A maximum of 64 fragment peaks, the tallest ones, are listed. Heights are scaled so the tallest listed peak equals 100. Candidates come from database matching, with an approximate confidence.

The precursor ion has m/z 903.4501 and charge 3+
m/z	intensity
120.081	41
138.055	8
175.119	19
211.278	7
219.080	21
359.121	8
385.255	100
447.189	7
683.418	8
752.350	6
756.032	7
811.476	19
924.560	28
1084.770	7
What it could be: {"AM[Oxidation]IDSGASGNFIDQDFVIQNAIPLR": "very likely, 90%"}
Calculated mass: 2707.3276 Da
Mass error: +0.3 ppm
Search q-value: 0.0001
Protein's organism: Mus musculus
Residues the ladder does not order: A1-M2, I3-D4, S5-V17, N20-I22, P23-L24
Identified fragments: 120.081: imm F, 175.119: y1, 219.080: b2, 359.121: internal DQD, 385.255: y3, 447.189: b4, 683.418: y6, 811.476: y7, 924.560: y8

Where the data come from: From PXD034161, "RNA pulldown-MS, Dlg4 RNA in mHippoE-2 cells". Organism of origin: Mus musculus. Recorded for this sample: strain: mHippoE-2; material: hippocampal cell line lysate; extract: RNA pulldown, streptavidin-agarose, biotin elution. The sample was digested using trypsin. Instrument | Q Exactive HF.